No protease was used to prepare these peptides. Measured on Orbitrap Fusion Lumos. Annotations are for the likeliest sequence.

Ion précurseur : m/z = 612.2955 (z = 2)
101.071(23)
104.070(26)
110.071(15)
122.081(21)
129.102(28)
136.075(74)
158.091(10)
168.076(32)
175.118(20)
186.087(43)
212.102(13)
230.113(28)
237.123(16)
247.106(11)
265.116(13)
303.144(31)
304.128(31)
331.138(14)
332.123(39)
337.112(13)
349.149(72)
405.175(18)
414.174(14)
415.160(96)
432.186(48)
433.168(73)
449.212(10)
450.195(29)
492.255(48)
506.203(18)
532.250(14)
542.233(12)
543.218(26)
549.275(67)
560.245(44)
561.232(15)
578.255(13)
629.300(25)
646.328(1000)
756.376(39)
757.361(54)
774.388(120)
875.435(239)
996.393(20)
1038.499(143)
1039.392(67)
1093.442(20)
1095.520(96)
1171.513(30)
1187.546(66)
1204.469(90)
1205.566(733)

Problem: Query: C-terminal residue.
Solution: That is arginine (R).

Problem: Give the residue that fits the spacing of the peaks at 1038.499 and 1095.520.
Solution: For a gap of 57.021, the match is glycine (G), with residue mass 57.021.

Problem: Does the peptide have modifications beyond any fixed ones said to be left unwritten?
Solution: No reportable modification.

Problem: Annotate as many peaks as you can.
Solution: y1 (175.118); y4 (492.255); y5 (549.275); y6 (646.328); y7 (774.388); y8 (875.435); y9 (1038.499); y10 (1095.520); b2 (186.087); b3 (349.149); b4 (450.195); b5 (578.255); y5-NH3 (532.250); y6-NH3 (629.300); y7-NH3 (757.361); b2-H2O (168.076); b3-H2O (331.138); b3-NH3 (332.123); b4-H2O (432.186); b4-NH3 (433.168); b5-H2O (560.245); b5-NH3 (561.232); a1 (101.071); a2 (158.091); internal-GPG (212.102); internal-TQ (230.113); internal-YT-CO (237.123); internal-YT-H2O (247.106); internal-YT (265.116); imm Y (136.075)

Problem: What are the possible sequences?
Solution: QGYTQPGPGYR [99%]

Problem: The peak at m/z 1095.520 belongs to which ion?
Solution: The signal at m/z 1095.520 is annotated y10: the last 10 residues (GYTQPGPGYR), charge 1+.

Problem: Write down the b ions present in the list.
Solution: b2, b3, b4 and b5.

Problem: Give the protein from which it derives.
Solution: Protein TFG (TFG, Q92734, Homo sapiens), residues 390 to 400.